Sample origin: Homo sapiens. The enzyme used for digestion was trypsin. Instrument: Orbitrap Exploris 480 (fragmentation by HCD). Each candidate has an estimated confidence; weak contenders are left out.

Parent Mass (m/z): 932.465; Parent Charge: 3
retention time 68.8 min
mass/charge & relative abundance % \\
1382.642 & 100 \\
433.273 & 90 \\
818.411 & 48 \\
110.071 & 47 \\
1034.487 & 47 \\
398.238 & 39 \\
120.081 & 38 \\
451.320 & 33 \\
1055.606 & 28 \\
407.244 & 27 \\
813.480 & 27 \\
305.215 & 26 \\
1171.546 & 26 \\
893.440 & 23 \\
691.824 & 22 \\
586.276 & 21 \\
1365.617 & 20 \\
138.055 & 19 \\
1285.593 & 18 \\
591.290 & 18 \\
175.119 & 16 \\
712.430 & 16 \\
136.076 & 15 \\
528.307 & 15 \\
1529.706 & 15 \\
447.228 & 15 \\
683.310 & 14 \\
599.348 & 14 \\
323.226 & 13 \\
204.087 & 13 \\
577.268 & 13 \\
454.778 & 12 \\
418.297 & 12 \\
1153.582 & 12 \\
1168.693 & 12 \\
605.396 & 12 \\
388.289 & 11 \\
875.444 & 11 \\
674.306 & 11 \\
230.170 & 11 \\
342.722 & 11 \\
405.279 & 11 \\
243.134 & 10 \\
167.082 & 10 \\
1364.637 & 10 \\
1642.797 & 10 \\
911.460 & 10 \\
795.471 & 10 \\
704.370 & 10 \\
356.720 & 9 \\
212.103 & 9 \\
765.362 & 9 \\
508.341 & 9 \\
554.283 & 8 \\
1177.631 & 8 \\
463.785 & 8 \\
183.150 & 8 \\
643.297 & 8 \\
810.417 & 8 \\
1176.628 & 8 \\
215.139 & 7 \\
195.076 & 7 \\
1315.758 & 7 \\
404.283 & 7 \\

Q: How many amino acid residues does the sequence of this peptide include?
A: The peptide has 21 residues.

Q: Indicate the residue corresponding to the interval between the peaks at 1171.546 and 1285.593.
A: The peaks are 114.047 apart, matching asparagine (N) with residue mass 114.043.

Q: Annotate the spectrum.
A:
110.071: Imm-H
120.081: Imm-F
175.119: y1
212.103: int PN
215.139: int LT
243.134: int LE
305.215: whole tag
405.279: a1
433.273: b1
577.268: y10-18^2
586.276: y10^2
591.290: y5
599.348: b3-98
643.297: y11^2
683.310: y12-17^2
691.824: y12^2
704.370: y6
712.430: b4-98
765.362: y13^2
810.417: b4
813.480: b5-98
818.411: y7
893.440: b5-18
911.460: b5
1034.487: y9
1055.606: b7-98
1153.582: b7
1168.693: b8-98
1171.546: y10
1285.593: y11
1315.758: b9-98
1364.637: y12-18
1365.617: y12-17
1382.642: y12
1529.706: y13
1642.797: y14

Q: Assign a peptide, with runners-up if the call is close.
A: (tmtpro)-QPS(ph)LTLELFPNHTDNLNSSQR
Conf.: very strong
Other candidates: none close

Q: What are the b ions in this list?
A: b1, b4, b5 and b7.

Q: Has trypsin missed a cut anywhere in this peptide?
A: It has none.

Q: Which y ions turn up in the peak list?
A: y1, y5, y6, y7, y9, y10, y11, y12, y13 and y14.